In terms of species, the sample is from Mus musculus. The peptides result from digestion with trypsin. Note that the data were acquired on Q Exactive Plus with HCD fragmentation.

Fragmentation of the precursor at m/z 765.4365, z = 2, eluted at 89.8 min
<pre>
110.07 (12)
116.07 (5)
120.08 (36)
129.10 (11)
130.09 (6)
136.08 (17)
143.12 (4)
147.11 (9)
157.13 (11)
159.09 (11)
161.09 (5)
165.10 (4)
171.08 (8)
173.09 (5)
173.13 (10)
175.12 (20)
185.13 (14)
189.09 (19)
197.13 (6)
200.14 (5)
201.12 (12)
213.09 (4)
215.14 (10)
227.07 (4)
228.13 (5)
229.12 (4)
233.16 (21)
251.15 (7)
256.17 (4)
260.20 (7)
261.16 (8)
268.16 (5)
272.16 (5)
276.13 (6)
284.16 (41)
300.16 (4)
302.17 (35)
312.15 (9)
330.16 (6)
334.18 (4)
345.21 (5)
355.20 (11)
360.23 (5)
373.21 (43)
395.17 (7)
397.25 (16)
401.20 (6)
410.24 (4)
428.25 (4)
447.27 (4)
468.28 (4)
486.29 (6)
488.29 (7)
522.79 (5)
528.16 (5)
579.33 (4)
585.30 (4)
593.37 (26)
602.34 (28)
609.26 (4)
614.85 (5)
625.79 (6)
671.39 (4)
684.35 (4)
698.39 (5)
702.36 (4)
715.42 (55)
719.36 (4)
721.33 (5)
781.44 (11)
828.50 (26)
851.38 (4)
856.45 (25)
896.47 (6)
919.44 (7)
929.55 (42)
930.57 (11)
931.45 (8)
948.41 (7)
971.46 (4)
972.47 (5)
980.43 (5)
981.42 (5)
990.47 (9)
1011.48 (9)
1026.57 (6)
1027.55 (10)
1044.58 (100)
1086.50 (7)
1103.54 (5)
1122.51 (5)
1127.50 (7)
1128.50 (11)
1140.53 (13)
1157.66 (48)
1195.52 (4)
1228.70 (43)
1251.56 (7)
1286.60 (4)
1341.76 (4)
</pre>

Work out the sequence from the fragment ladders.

From precursor m/z 765.4365 and charge 2+, the neutral mass comes to 1528.858 Da.

The y series goes from the C-terminus, and its starting value is water plus a proton (19.018):
y1 175.12: +156.10 = R
y2 360.23: +185.11 = K(+57.02)
y3 488.29: +128.06 = Q
y4 602.34: +114.05 = N
y5 715.42: +113.08 = L/I
y6 828.50: +113.08 = L/I
y7 929.55: +101.05 = T
y8 1044.58: +115.03 = D
y9 1157.66: +113.08 = L/I
y10 1228.70: +71.04 = A
Step from the last y ion to MH+: 301.17 = unidentified residues

b series, N-terminal residue first, counted from a proton (1.007):
b2 189.09: +188.08 = tentatively S + T, order unknown
b3 302.17: +113.08 = L/I
b4 373.21: +71.04 = A
b5 486.29: +113.08 = L/I
b7 702.36: +216.07 = tentatively D + T, or E + S, order unknown

From these steps alone: <188.08>LALDTLLNQK(cam)R. L is written for L/I.

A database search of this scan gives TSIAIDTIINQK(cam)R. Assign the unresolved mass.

- TS: calculated 188.080, observed 188.08
Calculated mass 1528.857 Da; observed 1528.858 Da.

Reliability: very likely
What each peak is:
| m/z | ion |
|---|---|
| 175.12 | y1 |
| 360.23 | y2 |
| 488.29 | y3 |
| 602.34 | y4 |
| 715.42 | y5 |
| 828.50 | y6 |
| 929.55 | y7 |
| 1044.58 | y8 |
| 522.79 | y8^2 |
| 1157.66 | y9 |
| 579.33 | y9^2 |
| 1228.70 | y10 |
| 614.85 | y10^2 |
| 671.39 | y11^2 |
| 189.09 | b2 |
| 302.17 | b3 |
| 373.21 | b4 |
| 486.29 | b5 |
| 702.36 | b7 |
| 585.30 | y4-NH3 |
| 698.39 | y5-NH3 |
| 1026.57 | y8-H2O |
| 1027.55 | y8-NH3 |
| 171.08 | b2-H2O |
| 284.16 | b3-H2O |
| 355.20 | b4-H2O |
| 468.28 | b5-H2O |
| 684.35 | b7-H2O |
| 161.09 | a2 |
| 345.21 | a4 |
| 157.13 | internal IA-CO |
| 173.13 | internal SI-CO |
| 185.13 | internal IA |
| 197.13 | internal TI-H2O |
| 200.14 | internal IN-CO |
| 201.12 | internal SI |
| 215.14 | internal TI |
| 228.13 | internal IN |
| 229.12 | internal ID |
| 272.16 | internal SIA |
| 300.16 | internal AID |
| 312.15 | internal IDT-H2O |
| 330.16 | internal IDT |
| 401.20 | internal AIDT |